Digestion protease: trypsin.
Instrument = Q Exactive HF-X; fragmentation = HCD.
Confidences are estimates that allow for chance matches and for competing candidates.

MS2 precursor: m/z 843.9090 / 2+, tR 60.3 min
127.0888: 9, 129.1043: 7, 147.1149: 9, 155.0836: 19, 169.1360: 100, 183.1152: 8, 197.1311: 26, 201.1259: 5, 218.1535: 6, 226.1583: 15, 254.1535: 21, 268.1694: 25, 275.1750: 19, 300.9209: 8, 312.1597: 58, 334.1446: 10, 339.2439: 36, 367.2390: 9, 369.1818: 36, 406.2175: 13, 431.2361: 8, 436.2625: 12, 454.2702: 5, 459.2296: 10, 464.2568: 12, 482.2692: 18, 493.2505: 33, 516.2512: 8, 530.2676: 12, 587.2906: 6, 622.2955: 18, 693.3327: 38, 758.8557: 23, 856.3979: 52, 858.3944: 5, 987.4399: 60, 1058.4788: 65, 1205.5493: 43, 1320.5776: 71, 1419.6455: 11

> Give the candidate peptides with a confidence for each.
#1 LGPVDFAMYAESMGAK | secure

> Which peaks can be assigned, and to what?
127.0888 is int(GP-CO) | 129.1043 is y1-H2O | 147.1149 is y1 | 155.0836 is int(GP) | 169.1360 is int(PV-CO) | 197.1311 is int(PV) | 201.1259 is y2-NH3 | 218.1535 is y2 | 254.1535 is int(GPV) | 268.1694 is b3 | 275.1750 is y3 | 312.1597 is int(PVD) | 334.1446 is int(DFA) | 339.2439 is a4 | 367.2390 is b4 | 369.1818 is int(GPVD) | 406.2175 is y4 | 454.2702 is a5 | 459.2296 is int(PVDF) | 464.2568 is b5-H2O | 482.2692 is b5 | 493.2505 is y5 | 530.2676 is int(PVDFA) | 622.2955 is y6 | 693.3327 is y7 | 758.8557 is y14 2+ | 856.3979 is y8 | 987.4399 is y9 | 1058.4788 is y10 | 1205.5493 is y11 | 1320.5776 is y12 | 1419.6455 is y13

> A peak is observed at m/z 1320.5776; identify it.
The identity of the m/z 1320.5776 peak is y12: the last 12 residues (DFAMYAESMGAK), charge 1+.